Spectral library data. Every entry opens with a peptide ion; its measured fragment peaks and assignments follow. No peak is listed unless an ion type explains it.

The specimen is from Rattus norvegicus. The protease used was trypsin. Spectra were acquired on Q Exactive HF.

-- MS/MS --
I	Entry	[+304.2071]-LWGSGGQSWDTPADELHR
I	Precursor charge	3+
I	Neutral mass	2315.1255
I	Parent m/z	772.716
Peak m/z;relative abundance %;annotation
110.071;6;imm(H)
115.050;5;internal GG
159.092;38;imm(W)
175.119;14;y1
186.087;3;internal GQ
217.082;3;internal DT
246.124;5;internal SW-CO
274.119;6;internal SW
284.122;3;internal PAD
302.114;4;internal WD
305.215;5;tag ion
312.178;5;y2
389.146;3;internal SWD
390.304;5;a1
418.299;31;b1
425.262;7;y3
554.305;20;y4
576.383;3;a2
604.378;18;b2
661.400;18;b3
669.332;11;y5
720.437;4;a4
730.422;4;b4-H2O
740.369;17;y6
748.432;21;b4
787.443;7;b5-H2O
805.453;16;b5
820.396;5;y7-NH3
837.422;100;y7
844.464;3;b6-H2O
862.475;25;b6
920.459;4;y8-H2O
938.470;38;y8
962.539;6;a7
972.522;4;b7-H2O
990.534;23;b7
1035.486;9;y9-H2O
1036.476;5;y9-NH3
1049.571;4;a8
1053.497;43;y9
1059.552;14;b8-H2O
1077.566;24;b8
1221.561;4;y10-H2O
1239.577;15;y10
1245.634;3;b9-H2O
1326.609;14;y11
1378.672;4;b10
ID confidence: 0.99

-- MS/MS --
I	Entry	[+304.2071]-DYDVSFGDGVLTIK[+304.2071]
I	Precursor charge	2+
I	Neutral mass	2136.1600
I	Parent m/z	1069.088
Peak m/z;relative abundance %;annotation
120.081;6;imm(F)
136.076;5;imm(Y)
305.214;15;tag ion
420.241;38;b1
451.320;80;y1
555.310;4;a2
564.404;34;y2
583.305;12;b2
665.452;56;y3
698.332;100;b3
769.407;8;a4
778.537;44;y4
797.400;55;b4
866.421;12;b5-H2O
877.605;5;y5
916.615;3;y6-H2O
934.625;53;y6
1003.505;9;a6
1013.490;15;b6-H2O
1031.501;21;b6
1049.653;8;y7
1088.523;12;b7
1106.674;29;y8
1203.549;61;b8
1253.743;16;y9
1260.571;33;b9
1322.769;4;y10-H2O
1331.645;16;a10
1340.776;27;y10
1359.640;46;b10
1439.844;15;y11
1472.724;30;b11
1554.878;4;y12
1555.759;15;b12-H2O
1573.771;13;b12
1668.845;9;b13-H2O
1686.855;7;b13
1717.933;8;y13
ID confidence: 0.99

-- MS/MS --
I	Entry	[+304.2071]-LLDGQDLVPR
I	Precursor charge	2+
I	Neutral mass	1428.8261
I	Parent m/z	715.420
Peak m/z;relative abundance %;annotation
112.087;1;imm(R-NH3)
158.093;2;y1-NH3
175.119;6;y1
255.145;11;y2-NH3
272.172;13;y2
301.114;2;internal DGQ
305.215;8;tag ion
371.240;3;y3
390.304;8;a1
418.299;25;b1
484.324;33;y4
503.387;2;a2
531.383;24;b2
599.352;2;y5
646.408;12;b3
703.431;2;b4
784.431;55;y7
831.489;2;b5
882.432;2;y8-NH3
899.459;6;y8
946.517;25;b6
1012.543;11;y9
1059.602;9;b7
1158.670;5;b8
1429.835;100;precursor
ID confidence: 0.99

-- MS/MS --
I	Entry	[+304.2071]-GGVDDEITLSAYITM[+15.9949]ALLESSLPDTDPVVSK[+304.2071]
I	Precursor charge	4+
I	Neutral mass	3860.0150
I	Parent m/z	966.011
Peak m/z;relative abundance %;annotation
136.076;7;imm(Y)
169.134;14;internal PV-CO
185.092;3;internal PD-CO
197.128;15;internal PV
213.087;11;internal PD
215.139;5;internal IT
243.134;3;internal EI
249.090;4;internal TM[+15.9949]
296.197;4;internal PVV
312.156;4;internal DPV
314.135;7;internal PDT
320.127;10;internal TM[+15.9949]A
332.164;3;internal M[+15.9949]AL
429.162;41;internal PDTD
433.213;11;internal ITM[+15.9949]A
451.320;28;y1
518.326;6;b3
538.352;68;y2
625.283;7;internal PDTDPV
633.354;9;b4
637.421;52;y3
736.489;10;y4
748.380;18;b5
833.542;100;y5
877.422;64;b6
948.569;12;y6
962.509;5;a7
990.507;57;b7
1049.619;6;y7
1073.544;58;b8-H2O
1091.553;57;b8
1164.646;4;y8
1186.628;43;b9-H2O
1204.639;33;b9
1243.686;8;y9-H2O
1261.697;80;y9
1273.661;33;b10-H2O
1291.671;24;b10
1344.698;64;b11-H2O
1362.709;22;b11
1374.784;6;y10
1525.771;45;b12
1638.856;34;b13
1721.892;12;y29 2+
1739.902;16;b14
1868.921;11;b15-H2O
1886.936;5;b15
1957.977;19;b16
ID confidence: 0.99